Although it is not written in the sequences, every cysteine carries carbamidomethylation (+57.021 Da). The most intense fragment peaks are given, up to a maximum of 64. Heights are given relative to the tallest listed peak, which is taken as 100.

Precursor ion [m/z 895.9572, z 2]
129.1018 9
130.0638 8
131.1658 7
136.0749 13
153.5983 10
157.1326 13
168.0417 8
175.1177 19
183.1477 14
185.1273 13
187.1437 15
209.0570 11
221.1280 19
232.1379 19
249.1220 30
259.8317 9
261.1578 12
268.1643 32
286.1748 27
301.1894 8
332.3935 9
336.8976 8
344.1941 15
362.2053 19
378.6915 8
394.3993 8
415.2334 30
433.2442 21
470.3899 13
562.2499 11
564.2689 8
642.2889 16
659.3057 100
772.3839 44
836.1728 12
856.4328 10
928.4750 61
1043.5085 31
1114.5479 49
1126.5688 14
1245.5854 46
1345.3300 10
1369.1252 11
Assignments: [(175.1177, "y1"), (232.1379, "y2"), (562.2499, "y5"), (659.3057, "y6"), (772.3839, "y7"), (928.4750, "y9"), (1043.5085, "y10"), (1114.5479, "y11"), (1245.5854, "y12"), (185.1273, "b2"), (286.1748, "b3"), (433.2442, "b4"), (642.2889, "y6-NH3"), (268.1643, "b3-H2O"), (415.2334, "b4-H2O"), (157.1326, "a2"), (221.1280, "internal-TF-CO"), (249.1220, "internal-TF"), (261.1578, "internal-FL"), (344.1941, "internal-ITF-H2O"), (362.2053, "internal-ITF")]
Peptide call: AITFLMADGVLPSNEGR
Chance of being right: 99%
Mass error: -1.9 ppm | Explained intensity: 74% | Cleavages seen: 12 of 16 | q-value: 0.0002 | From protein: Alanine--tRNA ligase (alaS, A0A0K2GD80) | Protein positions: 282-298 | Protein's organism: Nitrospira moscoviensis | Neutral mass: 1789.900 Da | Residues the ladder does not order: A1-I2, G9-V10, S13-E15

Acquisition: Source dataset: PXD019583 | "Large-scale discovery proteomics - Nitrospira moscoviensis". organism=Nitrospira moscoviensis. Recorded for this sample: run type: fraction series; strain: M-1; genome: NZ_CP011801.1; material: cells; medium: NOB mineral salts medium with nitrite; setting: membrane bioreactor, steady state; extract: soluble protein fraction, high pH reversed-phase fractionated; fraction: high pH fraction 7. Protein digestion was performed with trypsin. The spectra were recorded on Q Exactive.